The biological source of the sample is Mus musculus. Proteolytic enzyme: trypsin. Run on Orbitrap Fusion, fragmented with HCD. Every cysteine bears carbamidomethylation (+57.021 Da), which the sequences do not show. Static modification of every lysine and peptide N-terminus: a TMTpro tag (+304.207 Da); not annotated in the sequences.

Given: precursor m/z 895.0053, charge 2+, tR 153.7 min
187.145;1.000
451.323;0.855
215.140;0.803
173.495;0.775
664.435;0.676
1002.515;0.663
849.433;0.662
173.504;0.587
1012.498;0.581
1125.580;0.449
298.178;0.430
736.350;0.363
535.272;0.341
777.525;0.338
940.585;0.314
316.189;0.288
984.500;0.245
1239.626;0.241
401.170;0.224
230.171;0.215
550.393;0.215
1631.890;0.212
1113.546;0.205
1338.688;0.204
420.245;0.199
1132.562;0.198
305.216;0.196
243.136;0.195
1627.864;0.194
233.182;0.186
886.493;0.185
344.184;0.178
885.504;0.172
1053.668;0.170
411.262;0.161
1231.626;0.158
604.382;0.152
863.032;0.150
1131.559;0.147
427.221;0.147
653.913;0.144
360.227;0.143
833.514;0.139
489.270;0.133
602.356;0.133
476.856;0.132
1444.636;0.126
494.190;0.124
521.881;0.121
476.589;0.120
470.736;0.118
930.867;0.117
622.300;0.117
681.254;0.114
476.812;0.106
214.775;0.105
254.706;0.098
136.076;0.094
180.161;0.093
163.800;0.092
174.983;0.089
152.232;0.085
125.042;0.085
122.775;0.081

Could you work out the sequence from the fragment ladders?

The precursor m/z of 895.0053 at charge 2+ translates to a neutral mass of 1787.996 Da.

Series: y; read from: C-terminus; start: water plus a proton (19.018):
y1 451.323: +432.305 = K(+304.21)
y2 550.393: +99.070 = V
y3 664.435: +114.042 = N
y4 777.525: +113.090 = L/I
y5 940.585: +163.060 = Y
y6 1053.668: +113.083 = L/I
Mass difference, last y ion to MH+: 735.34 = residues not identified by this step

Series: b; read from: N-terminus; start: a proton (1.007):
b1 420.245: +419.238 = D with the terminal +304.21
b2 535.272: +115.027 = D
b3 622.300: +87.028 = S
b4 736.350: +114.050 = N
b5 849.433: +113.083 = L/I
b6 1012.498: +163.065 = Y
b7 1125.580: +113.082 = L/I
b8 1239.626: +114.046 = N
b9 1338.688: +99.062 = V
What is left from the last b ion to MH+ less water: 432.30 = K(+304.21)

We match the spectrum to DDSNLYINVK, calculated mass 1787.991 Da. These steps cannot tell L from I.

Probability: 0.99
Marked peaks: [(136.076, "Imm-Y"), (305.216, "tag ion"), (420.245, "b1+"), (451.323, "y1+"), (535.272, "b2+"), (550.393, "y2+"), (622.300, "b3+"), (664.435, "y3+"), (736.350, "b4+"), (777.525, "y4+"), (849.433, "b5+"), (886.493, "parent-NH3++"), (940.585, "y5+"), (984.500, "a6+"), (1012.498, "b6+"), (1053.668, "y6+"), (1125.580, "b7+"), (1239.626, "b8+"), (1338.688, "b9+")]